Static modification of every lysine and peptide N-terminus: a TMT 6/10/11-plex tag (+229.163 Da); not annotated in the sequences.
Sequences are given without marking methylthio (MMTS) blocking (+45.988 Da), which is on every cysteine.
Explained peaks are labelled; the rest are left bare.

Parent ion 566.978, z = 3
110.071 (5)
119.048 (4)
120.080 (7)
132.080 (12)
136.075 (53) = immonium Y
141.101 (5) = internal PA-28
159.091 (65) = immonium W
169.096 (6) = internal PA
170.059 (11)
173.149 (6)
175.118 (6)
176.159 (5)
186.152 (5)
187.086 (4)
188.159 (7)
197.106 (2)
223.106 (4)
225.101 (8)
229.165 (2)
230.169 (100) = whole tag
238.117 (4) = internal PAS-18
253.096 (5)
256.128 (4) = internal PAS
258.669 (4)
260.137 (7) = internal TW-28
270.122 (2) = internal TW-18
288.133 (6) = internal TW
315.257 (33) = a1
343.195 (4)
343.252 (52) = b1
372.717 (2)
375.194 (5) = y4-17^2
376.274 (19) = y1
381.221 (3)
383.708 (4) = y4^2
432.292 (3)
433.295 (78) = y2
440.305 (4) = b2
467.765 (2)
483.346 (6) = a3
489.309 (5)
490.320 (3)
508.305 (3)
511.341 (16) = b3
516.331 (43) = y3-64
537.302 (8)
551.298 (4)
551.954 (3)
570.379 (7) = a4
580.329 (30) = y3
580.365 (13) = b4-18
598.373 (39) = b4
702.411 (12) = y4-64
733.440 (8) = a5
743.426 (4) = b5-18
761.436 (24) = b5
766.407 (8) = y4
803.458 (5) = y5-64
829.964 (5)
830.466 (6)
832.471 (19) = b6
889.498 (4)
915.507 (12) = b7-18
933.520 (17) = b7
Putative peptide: LPASYATWM[+15.9949]GK
Est. probability: 0.99
PTMs: oxidation on M9
Elemental formula: C73[13C]8H125N15[15N]2O20S
Calculated mass: 1697.9217 Da
Share of listed intensity explained: 82%
Bonds covered: 10 of 10
Species: Rattus norvegicus
Measured neutral mass: 1697.912 Da
Stretches of unproven order: none

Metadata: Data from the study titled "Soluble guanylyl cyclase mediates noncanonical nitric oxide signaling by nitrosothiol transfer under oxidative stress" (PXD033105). The study's record names Mus musculus and Rattus norvegicus. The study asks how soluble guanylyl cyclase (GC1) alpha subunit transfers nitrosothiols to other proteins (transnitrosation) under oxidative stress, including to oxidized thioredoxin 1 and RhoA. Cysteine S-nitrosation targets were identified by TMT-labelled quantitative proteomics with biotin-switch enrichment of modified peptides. The digestion used trypsin. These spectra were measured on Q Exactive HF.